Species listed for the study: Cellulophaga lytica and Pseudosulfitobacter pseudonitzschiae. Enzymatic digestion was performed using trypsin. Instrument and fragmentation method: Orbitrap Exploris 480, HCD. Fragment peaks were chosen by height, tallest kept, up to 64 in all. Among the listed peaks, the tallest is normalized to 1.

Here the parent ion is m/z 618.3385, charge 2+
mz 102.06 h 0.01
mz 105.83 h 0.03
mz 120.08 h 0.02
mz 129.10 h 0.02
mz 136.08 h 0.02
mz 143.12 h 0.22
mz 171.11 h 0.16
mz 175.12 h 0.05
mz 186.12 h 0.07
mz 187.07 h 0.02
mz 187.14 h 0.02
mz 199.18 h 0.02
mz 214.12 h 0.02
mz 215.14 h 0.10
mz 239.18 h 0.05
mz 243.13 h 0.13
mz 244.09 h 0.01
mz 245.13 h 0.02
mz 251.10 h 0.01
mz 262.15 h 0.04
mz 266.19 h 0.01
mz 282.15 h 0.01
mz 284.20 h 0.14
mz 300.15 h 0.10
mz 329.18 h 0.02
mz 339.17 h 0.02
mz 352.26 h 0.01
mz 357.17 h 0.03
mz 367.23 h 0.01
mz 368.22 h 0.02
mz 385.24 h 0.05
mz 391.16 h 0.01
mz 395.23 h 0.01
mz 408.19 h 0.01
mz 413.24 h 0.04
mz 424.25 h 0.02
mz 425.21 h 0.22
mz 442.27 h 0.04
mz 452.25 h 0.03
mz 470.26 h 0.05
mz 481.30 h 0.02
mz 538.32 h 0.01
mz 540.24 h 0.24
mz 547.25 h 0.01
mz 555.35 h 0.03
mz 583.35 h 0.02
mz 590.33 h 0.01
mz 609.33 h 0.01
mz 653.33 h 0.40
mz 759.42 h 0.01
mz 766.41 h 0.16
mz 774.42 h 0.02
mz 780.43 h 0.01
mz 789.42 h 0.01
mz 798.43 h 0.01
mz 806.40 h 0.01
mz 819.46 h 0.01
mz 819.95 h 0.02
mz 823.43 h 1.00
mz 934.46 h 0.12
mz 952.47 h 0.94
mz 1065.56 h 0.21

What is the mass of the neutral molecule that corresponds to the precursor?
By the relation M = (m/z − 1.00728) × 2, M is 1234.662 Da.

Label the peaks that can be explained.
- 175.12: y1 +R
- 262.15: y2 +S
- 425.21: y3 +Y
- 540.24: y4 +D
- 653.33: y5 +L
- 766.41: y6 +L
- 823.43: y7 +G
- 952.47: y8 +E
- 1065.56: y9 +I
- 171.11: b2 +GL
- 284.20: b3 +I
- 413.24: b4 +E
- 470.26: b5 +G
- 583.35: b6 +L
- 245.13: y2-17
- 408.19: y3-17
- 806.40: y7-17
- 934.46: y8-18
- 266.19: b3-18
- 395.23: b4-18
- 452.25: b5-18
- 143.12: a2
- 385.24: a4
- 442.27: a5
- 555.35: a6
- 609.33: p-18(2+)
- 187.07: internal EG
- 215.14: internal IE-28
- 243.13: internal IE
- 251.10: internal YS
- 282.15: internal IEG-18
- 300.15: internal IEG
- 102.06: Imm-E
- 136.08: Imm-Y

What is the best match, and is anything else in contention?
GLIEGLLDYSR (0.99)

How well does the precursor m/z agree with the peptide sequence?
Since the calculated m/z is 618.3352, the error works out to +5.4 ppm.